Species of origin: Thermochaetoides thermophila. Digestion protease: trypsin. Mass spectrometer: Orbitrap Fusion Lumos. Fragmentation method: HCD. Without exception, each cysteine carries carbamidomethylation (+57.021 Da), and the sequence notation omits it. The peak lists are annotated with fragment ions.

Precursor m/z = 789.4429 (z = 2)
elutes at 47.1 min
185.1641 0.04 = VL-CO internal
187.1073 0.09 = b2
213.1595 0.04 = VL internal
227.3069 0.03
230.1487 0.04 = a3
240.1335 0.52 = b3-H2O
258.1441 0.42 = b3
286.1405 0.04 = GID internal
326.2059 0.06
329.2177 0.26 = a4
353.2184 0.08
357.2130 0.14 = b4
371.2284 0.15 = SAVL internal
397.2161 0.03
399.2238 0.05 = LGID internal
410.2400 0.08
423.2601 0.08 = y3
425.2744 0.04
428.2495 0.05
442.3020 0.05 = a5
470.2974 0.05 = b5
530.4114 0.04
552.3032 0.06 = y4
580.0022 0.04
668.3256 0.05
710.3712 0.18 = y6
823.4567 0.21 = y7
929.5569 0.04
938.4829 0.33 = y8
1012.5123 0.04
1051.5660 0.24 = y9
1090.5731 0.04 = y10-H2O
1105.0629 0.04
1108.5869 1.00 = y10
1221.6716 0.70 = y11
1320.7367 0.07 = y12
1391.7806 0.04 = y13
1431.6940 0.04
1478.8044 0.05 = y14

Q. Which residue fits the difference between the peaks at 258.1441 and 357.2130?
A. The observed gap, 99.0689, agrees with the residue mass of valine (V), 99.0684.

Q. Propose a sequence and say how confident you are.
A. VSAVLGIDLGTEYIK, 0.99